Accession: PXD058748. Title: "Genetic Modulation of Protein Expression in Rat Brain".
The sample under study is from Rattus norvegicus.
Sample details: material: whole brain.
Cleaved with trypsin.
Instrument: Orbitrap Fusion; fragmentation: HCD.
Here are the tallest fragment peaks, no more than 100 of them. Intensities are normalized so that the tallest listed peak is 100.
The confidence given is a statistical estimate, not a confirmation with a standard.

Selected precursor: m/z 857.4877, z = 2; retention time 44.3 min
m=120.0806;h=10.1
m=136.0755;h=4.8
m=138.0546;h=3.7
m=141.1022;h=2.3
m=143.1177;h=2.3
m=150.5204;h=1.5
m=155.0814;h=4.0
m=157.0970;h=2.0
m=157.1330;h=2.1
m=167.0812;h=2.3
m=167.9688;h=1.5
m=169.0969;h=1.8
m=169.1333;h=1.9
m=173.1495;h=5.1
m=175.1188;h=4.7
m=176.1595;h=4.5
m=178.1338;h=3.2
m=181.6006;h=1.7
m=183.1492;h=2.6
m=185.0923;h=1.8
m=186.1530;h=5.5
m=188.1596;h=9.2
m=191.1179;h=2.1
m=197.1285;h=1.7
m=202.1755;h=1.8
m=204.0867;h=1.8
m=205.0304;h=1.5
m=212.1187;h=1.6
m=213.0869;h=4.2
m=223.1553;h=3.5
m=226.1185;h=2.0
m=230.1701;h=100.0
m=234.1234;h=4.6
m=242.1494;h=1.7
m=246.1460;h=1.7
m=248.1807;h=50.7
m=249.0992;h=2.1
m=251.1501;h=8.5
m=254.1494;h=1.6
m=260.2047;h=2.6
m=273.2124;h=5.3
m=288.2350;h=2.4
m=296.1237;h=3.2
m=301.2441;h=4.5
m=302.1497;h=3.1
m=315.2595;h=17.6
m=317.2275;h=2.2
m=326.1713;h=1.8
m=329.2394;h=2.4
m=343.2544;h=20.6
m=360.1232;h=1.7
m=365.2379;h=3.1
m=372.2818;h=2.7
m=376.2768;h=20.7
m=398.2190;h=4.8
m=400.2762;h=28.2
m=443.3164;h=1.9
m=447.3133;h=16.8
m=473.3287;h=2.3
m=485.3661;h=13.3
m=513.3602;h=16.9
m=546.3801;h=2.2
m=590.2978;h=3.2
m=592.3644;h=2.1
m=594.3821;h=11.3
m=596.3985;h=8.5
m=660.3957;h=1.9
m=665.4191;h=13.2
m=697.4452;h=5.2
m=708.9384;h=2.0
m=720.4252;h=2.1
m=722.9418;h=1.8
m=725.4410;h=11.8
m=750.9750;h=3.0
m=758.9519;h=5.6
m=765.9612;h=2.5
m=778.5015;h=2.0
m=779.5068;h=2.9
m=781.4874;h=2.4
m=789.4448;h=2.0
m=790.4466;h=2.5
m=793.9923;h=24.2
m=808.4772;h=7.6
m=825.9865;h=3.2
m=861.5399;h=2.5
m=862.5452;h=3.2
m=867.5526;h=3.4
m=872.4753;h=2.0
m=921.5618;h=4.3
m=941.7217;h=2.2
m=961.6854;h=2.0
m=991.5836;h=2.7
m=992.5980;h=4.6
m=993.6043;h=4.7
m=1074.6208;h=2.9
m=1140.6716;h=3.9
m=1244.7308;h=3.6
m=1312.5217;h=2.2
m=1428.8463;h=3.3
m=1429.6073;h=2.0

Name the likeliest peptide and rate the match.
[TMT6plex]-LGLM[Oxidation]EM[Oxidation]IAFAK[TMT6plex] 99%

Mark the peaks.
{"376.2768": "y1", "447.3133": "y2", "594.3821": "y3", "665.4191": "y4", "778.5015": "y5", "343.2544": "b1", "400.2762": "b2", "513.3602": "b3", "660.3957": "b4", "789.4448": "b5", "861.5399": "y6-CH4SO", "596.3985": "b4-CH4SO", "725.4410": "b5-CH4SO", "872.4753": "b6-CH4SO", "315.2595": "a1", "372.2818": "a2", "485.3661": "a3", "120.0806": "imm. F", "230.1701": "intact tag"}

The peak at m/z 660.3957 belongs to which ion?
Peak m/z 660.3957 -> b4: the first 4 residues (LGLM), charge 1+.